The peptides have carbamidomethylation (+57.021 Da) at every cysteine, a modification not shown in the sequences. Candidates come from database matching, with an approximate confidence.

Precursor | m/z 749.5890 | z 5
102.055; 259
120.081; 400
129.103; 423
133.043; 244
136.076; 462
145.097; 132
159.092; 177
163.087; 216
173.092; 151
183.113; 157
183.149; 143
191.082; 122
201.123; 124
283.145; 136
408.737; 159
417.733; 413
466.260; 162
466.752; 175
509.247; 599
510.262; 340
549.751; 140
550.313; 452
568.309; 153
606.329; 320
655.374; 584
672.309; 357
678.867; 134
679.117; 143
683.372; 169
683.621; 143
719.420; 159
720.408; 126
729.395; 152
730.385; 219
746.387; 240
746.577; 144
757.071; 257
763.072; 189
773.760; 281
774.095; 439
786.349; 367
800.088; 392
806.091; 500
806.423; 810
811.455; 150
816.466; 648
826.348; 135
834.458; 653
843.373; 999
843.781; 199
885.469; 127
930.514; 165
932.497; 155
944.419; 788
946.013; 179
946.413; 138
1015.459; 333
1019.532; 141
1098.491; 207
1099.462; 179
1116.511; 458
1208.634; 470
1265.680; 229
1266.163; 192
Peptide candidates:
1) LKETHSHVSPETIKLWEGLTELVTATGNYGNYR | 90%
Modifications: none | From protein: RAS guanyl-releasing protein 2 (RASGRP2, Q7LDG7) | Taxon: Homo sapiens
Peak identities: 102.055 = imm(E), 136.076 = imm(Y), 145.097 = internal-TA-28, 159.092 = imm(W), 173.092 = internal-TA, 183.113 = internal-VT-18, 201.123 = internal-VT, 466.752 = b8(2+), 509.247 = y4, 510.262 = b9(2+), 549.751 = y10-18(2+), 672.309 = y5, 729.395 = b19(3+), 730.385 = b13(2+), 763.072 = b20(3+), 786.349 = y6, 800.088 = y21(3+), 806.091 = b21(3+), 806.423 = b21(3+) M+1, 826.348 = y7-17, 843.373 = y7, 843.781 = b22(3+), 932.497 = b8, 944.419 = y8, 1015.459 = y9, 1019.532 = b9, 1098.491 = y10-18, 1116.511 = y10, 1208.634 = b21(2+)

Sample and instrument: Species: Homo sapiens. The sample: extract: whole proteome; method: triplex SILAC (light/medium/heavy), basic reversed-phase fractionation, Q Exactive; silac mix: light DMSO, medium lenalidomide 1 uM, heavy lenalidomide 10 uM; fraction: 10. For digestion, trypsin was used. The fragments were produced by HCD.